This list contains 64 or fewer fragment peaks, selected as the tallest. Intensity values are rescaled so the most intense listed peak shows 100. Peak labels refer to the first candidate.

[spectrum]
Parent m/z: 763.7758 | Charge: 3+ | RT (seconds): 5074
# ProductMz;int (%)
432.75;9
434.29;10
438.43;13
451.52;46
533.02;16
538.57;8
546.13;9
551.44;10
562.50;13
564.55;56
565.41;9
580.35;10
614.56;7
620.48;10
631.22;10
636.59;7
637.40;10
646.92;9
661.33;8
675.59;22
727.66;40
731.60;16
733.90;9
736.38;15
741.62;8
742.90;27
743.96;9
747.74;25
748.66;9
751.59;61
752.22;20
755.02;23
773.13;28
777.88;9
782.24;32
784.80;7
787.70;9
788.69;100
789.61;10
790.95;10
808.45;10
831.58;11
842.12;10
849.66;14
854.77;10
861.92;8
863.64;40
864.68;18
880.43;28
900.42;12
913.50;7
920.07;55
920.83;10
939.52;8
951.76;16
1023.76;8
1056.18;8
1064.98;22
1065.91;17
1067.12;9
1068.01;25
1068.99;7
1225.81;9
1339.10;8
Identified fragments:
  451.52 y1 +K(tmtpro)
  564.55 y2 +I
  727.66 y3 +Y
  951.76 y5 +SH
  533.02 y6 2+ +L
  751.59 y10 2+
  808.45 y11 2+ +L
  562.50 b2 +(tmtpro)-EQ
  675.59 b3 +I
  788.69 b4 +L
  1225.81 b8
  1339.10 b9 +L
  782.24 b11 2+ +SH
  863.64 b12 2+ +Y
  920.07 b13 2+ +I
  773.13 b11-H2O 2+
  854.77 b12-H2O 2+
  565.41 y2 isotope
  789.61 b4 isotope
Likeliest peptide: (tmtpro)-EQILPPQDLSHYIK(tmtpro)
Match probability: 99%
Runners-up: none
Elemental formula: C93[13C]14H171N21[15N]4O29; Calculated mass: 2288.3026 Da; Explained intensity: 51%; Backbone bonds with an ion: 8 of 13; Order not shown by the fragments: E1-Q2, P5-D8, S10-H11

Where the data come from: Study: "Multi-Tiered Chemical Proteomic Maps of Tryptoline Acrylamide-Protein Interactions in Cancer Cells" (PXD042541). This one is from Homo sapiens. The sample: strain: Ramos; material: cells. Protease used: trypsin. The method of fragmentation was CID. The fragment scans are low resolution (about ±0.5 m/z).